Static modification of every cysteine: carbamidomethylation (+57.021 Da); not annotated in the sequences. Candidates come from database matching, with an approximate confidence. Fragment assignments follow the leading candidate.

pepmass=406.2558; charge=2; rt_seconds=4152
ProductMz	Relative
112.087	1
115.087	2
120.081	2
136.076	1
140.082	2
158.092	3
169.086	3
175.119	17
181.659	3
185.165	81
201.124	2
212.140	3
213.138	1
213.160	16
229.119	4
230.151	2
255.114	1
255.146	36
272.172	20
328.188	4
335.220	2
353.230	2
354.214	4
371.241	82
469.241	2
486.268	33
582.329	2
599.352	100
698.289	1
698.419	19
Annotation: y(1) +R 175.119; y(2) +P 272.172; y(3) +V 371.241; y(4) +D 486.268; y(5) +L 599.352; y(6) +V 698.419; b(2) +LV 213.160; y(1)-NH3 158.092; y(2)-NH3 255.146; y(3)-H2O 353.230; y(3)-NH3 354.214; y(4)-NH3 469.241; y(5)-NH3 582.329; a(2) 185.165; int LD-CO 201.124; int LD 229.119; int VLD 328.188; R-NH3 immonium 112.087
Proposed sequence: LVLDVPR, very high, 99%
PTMs: none
Formula: C37H66N10O10
Calculated monoisotopic mass: 810.4963 Da
Mass error: +0.9 ppm
Organism: Mycobacterium tuberculosis
Order not fixed by the main ion series: none

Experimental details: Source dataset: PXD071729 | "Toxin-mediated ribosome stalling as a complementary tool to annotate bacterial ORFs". The analysed material came from Mycobacterium tuberculosis H37Rv. Proteolytic enzyme: trypsin. Acquisition was done on Orbitrap Eclipse.